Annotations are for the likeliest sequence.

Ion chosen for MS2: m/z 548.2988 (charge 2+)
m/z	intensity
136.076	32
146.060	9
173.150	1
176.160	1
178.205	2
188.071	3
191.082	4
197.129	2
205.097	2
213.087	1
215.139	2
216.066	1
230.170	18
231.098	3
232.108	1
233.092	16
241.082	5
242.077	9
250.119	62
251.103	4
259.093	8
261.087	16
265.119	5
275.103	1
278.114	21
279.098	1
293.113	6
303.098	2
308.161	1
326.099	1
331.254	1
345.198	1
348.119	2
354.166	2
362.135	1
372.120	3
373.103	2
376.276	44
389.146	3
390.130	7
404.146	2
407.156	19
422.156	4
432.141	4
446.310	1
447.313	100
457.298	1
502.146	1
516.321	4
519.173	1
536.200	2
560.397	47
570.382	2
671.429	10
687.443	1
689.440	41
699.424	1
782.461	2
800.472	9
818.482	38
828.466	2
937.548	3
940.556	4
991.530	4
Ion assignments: 376.276 = y1 +K(+229.16); 447.313 = y2 +A; 560.397 = y3 +I; 689.440 = y4 +E; 818.482 = y5 +E; 278.114 = b2 +NY; 407.156 = b3 +E; 536.200 = b4 +E; 671.429 = y4-18; 800.472 = y5-18; 261.087 = b2-17; 389.146 = b3-18; 390.130 = b3-17; 519.173 = b4-17; 250.119 = a2; 231.098 = int. EE-28; 241.082 = int. EE-18; 259.093 = int. EE; 265.119 = int. YE-28; 275.103 = int. YE-18; 293.113 = int. YE; 404.146 = int. YEE-18; 422.156 = int. YEE; 136.076 = immonium Y; 230.170 = intact tag
Potential peptides:
1) NYEEIAK(+229.16) 99%
Calculated monoisotopic mass: 1094.5811 Da
Error: +1.8 ppm
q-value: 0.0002
Measured neutral mass: 1094.583 Da
Order not fixed by the main ion series: N1-Y2

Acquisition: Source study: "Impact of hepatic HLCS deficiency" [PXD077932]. The origin of the sample is Mus musculus. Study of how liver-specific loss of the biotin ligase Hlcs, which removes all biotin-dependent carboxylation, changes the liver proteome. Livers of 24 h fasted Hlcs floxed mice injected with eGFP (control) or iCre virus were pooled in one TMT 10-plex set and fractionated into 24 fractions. Conditions of this sample: run type: fraction series; material: liver; genotype: Hlcs floxed; time: 24 h fasted; tmt mix: eGFP-injected control and iCre-injected Hlcs liver knockout; fraction: 2. Peptides were produced with trypsin as the protease. The instrument in this experiment was Orbitrap Fusion Lumos; ions were fragmented by HCD.